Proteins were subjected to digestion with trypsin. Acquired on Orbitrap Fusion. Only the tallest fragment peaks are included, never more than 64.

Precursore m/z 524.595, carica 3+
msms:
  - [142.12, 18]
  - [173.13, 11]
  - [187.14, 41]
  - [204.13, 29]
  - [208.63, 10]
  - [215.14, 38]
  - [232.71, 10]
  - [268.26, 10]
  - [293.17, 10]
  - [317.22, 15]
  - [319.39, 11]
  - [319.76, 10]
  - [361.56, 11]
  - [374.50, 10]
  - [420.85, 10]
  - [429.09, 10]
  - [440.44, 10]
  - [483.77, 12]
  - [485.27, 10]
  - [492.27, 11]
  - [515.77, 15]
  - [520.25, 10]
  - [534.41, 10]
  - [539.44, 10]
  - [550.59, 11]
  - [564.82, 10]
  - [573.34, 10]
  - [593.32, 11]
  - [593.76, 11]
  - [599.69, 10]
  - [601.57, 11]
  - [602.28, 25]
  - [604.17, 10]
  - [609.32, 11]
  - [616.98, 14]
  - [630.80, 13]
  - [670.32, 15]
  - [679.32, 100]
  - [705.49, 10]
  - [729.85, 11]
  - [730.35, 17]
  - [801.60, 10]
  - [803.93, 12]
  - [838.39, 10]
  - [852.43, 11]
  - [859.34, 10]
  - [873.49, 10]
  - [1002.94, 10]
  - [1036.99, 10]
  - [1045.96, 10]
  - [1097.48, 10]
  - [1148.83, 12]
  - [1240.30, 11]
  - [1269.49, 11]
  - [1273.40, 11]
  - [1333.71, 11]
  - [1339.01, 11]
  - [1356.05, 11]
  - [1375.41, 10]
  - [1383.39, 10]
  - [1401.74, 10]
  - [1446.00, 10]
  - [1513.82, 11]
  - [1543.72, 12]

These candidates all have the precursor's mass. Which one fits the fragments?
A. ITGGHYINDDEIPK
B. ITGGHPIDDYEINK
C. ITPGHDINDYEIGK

C. Match counts for b and y ions: 3 for A, 3 for B and 9 for C.

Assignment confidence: almost certain, 99%
Marked peaks: a2+ 187.14, y2+ 204.13, b2+ 215.14, y3+ 317.22, internal PGHDI 520.25, y10++ 602.28, y5+ 609.32, y11++ 630.80, y12-H2O++ 670.32, y12++ 679.32, y13++ 729.85, y13++ M+1 730.35, y7+ 838.39